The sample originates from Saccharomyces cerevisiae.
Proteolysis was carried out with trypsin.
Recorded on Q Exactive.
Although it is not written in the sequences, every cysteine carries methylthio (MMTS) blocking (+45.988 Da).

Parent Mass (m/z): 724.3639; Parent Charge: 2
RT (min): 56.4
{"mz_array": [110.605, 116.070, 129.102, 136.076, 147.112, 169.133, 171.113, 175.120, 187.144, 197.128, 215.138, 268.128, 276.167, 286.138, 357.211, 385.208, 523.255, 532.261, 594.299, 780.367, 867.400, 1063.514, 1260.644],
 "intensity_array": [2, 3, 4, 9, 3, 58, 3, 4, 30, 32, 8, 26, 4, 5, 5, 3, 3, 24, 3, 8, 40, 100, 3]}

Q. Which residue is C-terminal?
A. That is arginine (R).

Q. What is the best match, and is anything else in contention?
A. STPVPVSGEYQQR
Reliability: 99%

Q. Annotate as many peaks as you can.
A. 175.120 is y1, 594.299 is y4, 780.367 is y6, 867.400 is y7, 1063.514 is y9, 532.261 is y9²⁺, 286.138 is b3, 385.208 is b4, 523.255 is y9-H2O²⁺, 268.128 is b3-H2O, 357.211 is a4, 169.133 is int PV-CO, 197.128 is int PV, 136.076 is imm. Y